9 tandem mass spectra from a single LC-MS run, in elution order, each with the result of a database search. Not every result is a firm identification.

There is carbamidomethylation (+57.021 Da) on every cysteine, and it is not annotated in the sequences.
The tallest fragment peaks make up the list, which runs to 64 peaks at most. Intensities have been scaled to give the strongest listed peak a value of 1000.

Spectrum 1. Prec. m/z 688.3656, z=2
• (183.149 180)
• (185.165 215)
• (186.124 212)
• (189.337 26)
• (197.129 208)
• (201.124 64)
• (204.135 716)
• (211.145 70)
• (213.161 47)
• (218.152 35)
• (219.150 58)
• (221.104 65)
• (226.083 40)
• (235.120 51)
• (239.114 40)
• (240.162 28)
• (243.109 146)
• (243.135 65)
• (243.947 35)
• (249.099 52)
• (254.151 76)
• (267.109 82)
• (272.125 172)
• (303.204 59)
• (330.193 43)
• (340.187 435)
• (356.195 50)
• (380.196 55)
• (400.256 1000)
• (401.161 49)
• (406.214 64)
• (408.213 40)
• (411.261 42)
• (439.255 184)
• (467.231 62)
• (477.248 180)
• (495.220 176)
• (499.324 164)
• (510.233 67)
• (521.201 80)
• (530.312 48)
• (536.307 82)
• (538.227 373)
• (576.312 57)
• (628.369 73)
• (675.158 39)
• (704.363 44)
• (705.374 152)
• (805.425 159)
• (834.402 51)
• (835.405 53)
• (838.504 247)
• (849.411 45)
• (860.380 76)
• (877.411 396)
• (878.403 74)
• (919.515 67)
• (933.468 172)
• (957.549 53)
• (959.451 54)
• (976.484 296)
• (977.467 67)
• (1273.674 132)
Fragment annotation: 183.15 internal-PI-CO, 186.12 y2-H2O, 197.13 internal-VP, 204.14 y2, 211.15 internal-PI, 235.12 internal-HP, 239.11 internal-EH-CO, 243.14 internal-LE, 249.10 internal-EH-H2O, 254.15 internal-PVG, 267.11 internal-EH, 272.13 b2, 303.20 y3, 340.19 internal-PIE, 380.20 internal-LEH, 400.26 y4, 439.26 internal-PIEV, 477.25 internal-LEHP, 499.32 y5, 510.23 a4, 536.31 internal-PIEVP, 538.23 b4, 628.37 y6, 838.50 y8, 849.41 a7, 877.41 b7, 957.55 y9-H2O, 976.48 b8
Top hit: [+43.0058]-DLEHPIEVPVGK - likely, 80%
Measured neutral mass: 1374.717 Da

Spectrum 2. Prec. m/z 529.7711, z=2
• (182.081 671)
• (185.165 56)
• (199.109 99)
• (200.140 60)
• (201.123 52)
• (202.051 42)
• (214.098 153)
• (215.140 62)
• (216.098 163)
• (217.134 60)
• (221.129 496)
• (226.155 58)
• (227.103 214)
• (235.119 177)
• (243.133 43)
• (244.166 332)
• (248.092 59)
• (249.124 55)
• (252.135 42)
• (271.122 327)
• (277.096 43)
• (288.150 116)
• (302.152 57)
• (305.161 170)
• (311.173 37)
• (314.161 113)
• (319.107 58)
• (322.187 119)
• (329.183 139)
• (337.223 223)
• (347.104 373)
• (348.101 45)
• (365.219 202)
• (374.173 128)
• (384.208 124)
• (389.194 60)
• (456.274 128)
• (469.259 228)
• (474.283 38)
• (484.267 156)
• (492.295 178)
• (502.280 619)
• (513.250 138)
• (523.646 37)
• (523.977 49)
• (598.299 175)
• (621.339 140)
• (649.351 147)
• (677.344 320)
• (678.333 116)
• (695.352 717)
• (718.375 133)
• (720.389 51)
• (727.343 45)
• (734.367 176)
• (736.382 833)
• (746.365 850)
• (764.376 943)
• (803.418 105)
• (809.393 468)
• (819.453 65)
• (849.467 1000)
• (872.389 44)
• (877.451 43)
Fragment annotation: 182.08 y1, 271.12 b2-NH3, 288.15 b2, 384.21 b3-NH3, 513.25 b4-NH3, 649.35 a5, 677.34 b5, 736.38 a6, 746.37 b6-H2O, 764.38 b6
Top hit: MRLEFSIY - very likely, 95%
PTMs: none
Calculated mass: 1057.5267 Da
Precursor mass error: +0.9 ppm
Measured neutral mass: 1057.528 Da
Cleavage: one end was not made by the enzyme
Stretches of unproven order: M1-R2, L3-F5

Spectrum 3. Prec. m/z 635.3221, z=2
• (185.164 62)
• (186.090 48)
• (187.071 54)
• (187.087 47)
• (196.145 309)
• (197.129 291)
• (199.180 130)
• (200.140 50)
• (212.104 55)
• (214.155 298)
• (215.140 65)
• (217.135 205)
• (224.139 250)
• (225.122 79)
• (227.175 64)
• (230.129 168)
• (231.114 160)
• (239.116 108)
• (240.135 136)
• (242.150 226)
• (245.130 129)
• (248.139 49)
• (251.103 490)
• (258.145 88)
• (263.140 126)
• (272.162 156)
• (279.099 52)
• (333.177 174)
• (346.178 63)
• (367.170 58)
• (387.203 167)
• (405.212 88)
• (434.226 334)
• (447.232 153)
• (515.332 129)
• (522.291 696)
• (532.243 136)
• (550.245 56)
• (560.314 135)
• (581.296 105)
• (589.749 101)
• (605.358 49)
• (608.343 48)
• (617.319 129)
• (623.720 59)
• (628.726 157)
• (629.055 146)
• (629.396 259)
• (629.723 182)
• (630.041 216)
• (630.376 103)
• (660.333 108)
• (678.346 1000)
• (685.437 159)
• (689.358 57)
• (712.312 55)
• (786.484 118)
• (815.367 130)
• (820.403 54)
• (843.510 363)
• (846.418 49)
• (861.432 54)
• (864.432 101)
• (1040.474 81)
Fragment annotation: 214.16 a2, 224.14 b2-H2O, 225.12 b2-NH3, 242.15 b2, 258.15 y2-H2O, 333.18 y3, 346.18 internal-PFT, 387.20 b3-H2O, 405.21 b3, 434.23 y4, 532.24 internal-PFTGE, 581.30 y5, 660.33 y6-H2O, 678.35 y6, 846.42 y7-H2O, 864.43 y7
Top hit: QLYWPFTGEK as its M+1 isotope - toss-up, 50% / QIYWPFTGEK as its M+1 isotope - toss-up, 50%
Mass alone cannot separate the I and L versions.
Measured neutral mass: 1268.630 Da (M+1 peak)

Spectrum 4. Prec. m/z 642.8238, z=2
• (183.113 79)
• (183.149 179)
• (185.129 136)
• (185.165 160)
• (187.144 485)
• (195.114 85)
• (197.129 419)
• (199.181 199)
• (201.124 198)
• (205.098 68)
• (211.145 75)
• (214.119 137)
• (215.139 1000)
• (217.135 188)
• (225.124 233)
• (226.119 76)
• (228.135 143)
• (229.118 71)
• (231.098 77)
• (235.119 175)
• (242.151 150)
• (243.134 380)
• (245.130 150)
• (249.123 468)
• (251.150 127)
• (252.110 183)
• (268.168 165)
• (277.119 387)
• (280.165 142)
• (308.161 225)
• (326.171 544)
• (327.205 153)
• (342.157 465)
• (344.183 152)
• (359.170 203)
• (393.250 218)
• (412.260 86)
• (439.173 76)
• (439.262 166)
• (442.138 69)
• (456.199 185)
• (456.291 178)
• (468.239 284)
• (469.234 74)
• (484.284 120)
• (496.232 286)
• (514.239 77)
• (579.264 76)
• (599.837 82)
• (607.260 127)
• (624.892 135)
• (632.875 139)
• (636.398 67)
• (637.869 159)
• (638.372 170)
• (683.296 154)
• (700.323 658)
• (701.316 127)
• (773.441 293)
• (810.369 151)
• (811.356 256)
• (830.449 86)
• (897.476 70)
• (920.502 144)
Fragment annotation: 205.10 y1, 215.14 a2, 225.12 b2-H2O, 243.13 b2, 326.17 b3-H2O, 342.16 y2, 344.18 b3, 359.17 internal-PFN, 439.17 y3-NH3, 439.26 b4-H2O, 456.20 y3, 496.23 internal-PFNH, 683.30 y5-NH3, 700.32 y5, 811.36 y6-NH3
Top hit: ELTLQPFNHW - near certain, 99%
PTMs: none
Calculated mass: 1283.6299 Da
Precursor mass error: +2.5 ppm
Measured neutral mass: 1283.633 Da
Cleavage: one end was not made by the enzyme
Stretches of unproven order: E1-L2, L4-Q5, P6-F7

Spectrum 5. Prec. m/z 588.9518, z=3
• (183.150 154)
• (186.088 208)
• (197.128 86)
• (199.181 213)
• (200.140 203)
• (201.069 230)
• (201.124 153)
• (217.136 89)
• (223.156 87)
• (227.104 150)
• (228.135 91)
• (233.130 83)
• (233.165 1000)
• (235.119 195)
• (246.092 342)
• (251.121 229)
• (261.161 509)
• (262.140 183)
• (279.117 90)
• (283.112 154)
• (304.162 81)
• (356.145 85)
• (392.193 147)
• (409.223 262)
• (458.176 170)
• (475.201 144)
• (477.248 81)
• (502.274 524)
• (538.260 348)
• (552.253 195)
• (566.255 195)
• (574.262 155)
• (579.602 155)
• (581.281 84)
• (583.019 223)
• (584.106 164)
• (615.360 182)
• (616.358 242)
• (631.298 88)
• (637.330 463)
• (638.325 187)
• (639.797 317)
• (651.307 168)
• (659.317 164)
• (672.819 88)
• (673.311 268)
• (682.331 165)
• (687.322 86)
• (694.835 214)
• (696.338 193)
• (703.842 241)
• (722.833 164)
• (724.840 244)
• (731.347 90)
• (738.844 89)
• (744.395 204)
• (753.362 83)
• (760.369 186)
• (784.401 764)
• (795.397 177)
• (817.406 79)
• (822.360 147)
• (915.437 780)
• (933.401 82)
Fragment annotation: 200.14 y2-H2O, 201.12 y2-NH3, 246.09 b2, 477.25 y5, 673.31 b12++, 694.84 y13-H2O++, 703.84 y13++, 738.84 b13++, 817.41 y15++
Top hit: MNIGQILETHLGMAAK with a calcium ion in place of two protons (+37.947 Da); the site is not settled - toss-up, 40%
Measured neutral mass: 1763.834 Da

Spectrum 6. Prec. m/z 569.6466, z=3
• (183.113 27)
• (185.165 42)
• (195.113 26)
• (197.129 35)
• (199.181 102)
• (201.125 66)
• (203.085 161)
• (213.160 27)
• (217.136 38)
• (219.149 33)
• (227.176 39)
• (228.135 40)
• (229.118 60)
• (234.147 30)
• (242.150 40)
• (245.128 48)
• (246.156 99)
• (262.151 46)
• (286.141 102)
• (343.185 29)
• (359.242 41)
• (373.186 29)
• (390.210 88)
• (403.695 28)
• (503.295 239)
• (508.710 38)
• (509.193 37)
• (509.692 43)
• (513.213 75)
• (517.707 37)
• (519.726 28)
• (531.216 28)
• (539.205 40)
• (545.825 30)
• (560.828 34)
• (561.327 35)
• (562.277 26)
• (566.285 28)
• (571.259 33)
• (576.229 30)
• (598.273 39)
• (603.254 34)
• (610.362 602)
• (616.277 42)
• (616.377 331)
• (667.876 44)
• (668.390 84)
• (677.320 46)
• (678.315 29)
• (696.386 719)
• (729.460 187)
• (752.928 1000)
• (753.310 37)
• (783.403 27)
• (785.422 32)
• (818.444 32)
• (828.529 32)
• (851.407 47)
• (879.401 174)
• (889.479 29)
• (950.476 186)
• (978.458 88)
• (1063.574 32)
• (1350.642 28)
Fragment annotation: nothing assigned
Top hit: not identified
Measured neutral mass: 1705.918 Da

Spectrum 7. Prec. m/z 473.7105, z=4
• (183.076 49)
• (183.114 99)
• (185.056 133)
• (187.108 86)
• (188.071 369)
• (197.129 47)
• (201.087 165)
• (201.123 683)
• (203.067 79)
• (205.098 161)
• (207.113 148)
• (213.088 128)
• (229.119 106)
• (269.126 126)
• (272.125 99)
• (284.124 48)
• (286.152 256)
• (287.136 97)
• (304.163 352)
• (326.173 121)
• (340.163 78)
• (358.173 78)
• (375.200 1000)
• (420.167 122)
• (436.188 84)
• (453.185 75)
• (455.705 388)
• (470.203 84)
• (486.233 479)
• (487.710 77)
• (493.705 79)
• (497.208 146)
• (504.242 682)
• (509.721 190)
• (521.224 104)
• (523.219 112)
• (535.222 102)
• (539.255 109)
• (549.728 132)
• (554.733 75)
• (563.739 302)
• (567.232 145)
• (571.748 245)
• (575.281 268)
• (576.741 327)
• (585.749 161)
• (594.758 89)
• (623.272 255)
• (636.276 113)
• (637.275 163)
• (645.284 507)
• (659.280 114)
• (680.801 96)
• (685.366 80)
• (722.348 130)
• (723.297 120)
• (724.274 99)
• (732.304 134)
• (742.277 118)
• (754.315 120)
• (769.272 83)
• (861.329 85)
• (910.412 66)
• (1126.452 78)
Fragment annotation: 272.13 b3, 286.15 y2-H2O, 287.14 y2-NH3, 304.16 y2, 358.17 y3-NH3, 375.20 y3, 486.23 y4-H2O, 504.24 y4, 575.28 y5, 722.35 y6, 742.28 b7, 754.32 y13++
Top hit: GVDLGDFPVMTFAEAER and a calcium ion in place of two protons (+37.947 Da), position not fixed by the fragments - very likely, 90%
Measured neutral mass: 1890.813 Da

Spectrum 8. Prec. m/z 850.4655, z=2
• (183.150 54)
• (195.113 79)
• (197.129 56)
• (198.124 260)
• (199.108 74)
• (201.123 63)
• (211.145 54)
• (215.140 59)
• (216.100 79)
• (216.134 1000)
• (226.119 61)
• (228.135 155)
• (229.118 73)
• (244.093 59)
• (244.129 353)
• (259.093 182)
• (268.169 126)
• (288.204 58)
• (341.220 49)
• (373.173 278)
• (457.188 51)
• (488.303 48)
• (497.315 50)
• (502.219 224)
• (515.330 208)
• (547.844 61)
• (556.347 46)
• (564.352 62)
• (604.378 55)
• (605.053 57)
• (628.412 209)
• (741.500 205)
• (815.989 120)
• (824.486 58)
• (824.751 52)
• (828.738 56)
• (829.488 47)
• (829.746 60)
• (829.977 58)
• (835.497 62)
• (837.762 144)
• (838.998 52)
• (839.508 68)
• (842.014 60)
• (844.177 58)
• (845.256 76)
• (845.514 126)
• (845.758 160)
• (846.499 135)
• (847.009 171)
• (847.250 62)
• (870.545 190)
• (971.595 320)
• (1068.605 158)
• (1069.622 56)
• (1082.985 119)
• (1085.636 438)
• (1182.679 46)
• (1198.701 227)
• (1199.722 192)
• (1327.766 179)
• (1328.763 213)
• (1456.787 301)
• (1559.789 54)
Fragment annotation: 216.10 internal-NT, 216.13 a2, 226.12 b2-H2O, 228.14 internal-LN, 244.13 b2, 259.09 internal-EE, 288.20 y2, 341.22 internal-LLN, 373.17 b3, 502.22 b4, 515.33 y4, 628.41 y5, 741.50 y6, 870.55 y7, 971.60 y8, 1068.61 y9-NH3, 1085.64 y9, 1198.70 y10, 1327.77 y11, 1328.76 y11 13C, 1456.79 y12
Top hit: [+43.0058]-SIEELNTELLNLLR - very likely, 85%
PTMs: carbamylation on the N-terminus
Calculated mass: 1698.9152 Da
Precursor mass error: +0.7 ppm
Measured neutral mass: 1698.916 Da
Stretches of unproven order: S1-I2, N11-L12, L13-R14

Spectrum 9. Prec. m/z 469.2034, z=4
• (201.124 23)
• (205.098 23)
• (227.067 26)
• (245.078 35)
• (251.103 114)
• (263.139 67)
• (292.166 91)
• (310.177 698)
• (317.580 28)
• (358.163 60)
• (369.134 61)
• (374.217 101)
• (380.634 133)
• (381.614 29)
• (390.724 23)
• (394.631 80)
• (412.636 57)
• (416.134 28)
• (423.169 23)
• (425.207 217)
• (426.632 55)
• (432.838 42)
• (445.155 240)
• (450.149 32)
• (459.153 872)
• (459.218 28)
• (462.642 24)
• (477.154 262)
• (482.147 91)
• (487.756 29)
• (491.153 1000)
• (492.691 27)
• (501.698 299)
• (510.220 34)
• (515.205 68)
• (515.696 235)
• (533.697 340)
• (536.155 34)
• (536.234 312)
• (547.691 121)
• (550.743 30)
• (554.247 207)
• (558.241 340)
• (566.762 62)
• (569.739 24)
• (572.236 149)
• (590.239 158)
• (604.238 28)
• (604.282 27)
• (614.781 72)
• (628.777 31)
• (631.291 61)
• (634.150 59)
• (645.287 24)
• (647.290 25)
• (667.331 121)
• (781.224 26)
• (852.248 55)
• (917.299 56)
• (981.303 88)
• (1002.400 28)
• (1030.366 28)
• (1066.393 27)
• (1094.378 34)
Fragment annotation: 205.10 b2, 292.17 y2-H2O, 310.18 y2, 358.16 internal-LED, 425.21 y3, 536.23 y4-H2O, 554.25 y4, 634.15 b5, 667.33 y5, 781.22 b6, 852.25 b7, 917.30 b8-CH4SO, 981.30 b8, 1066.39 a9, 1094.38 b9
Top hit: GFEM[+15.9949]DFAELLLEDYK with a calcium ion in place of two protons (+37.947 Da); the site is not settled - very likely, 90%
Measured neutral mass: 1872.784 Da

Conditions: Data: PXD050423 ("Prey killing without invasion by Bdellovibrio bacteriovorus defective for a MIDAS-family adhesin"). Proteomics of empty E. coli prey bdelloplasts left after predation by a Bdellovibrio bacteriovorus mutant lacking the MIDAS adhesin gene bd0875. The aim was to show that predator proteins secreted during failed invasion remain in the dead prey. A single enriched sample was analysed. Enzyme used for proteolysis: trypsin. Instrument: Q Exactive; fragmentation: HCD.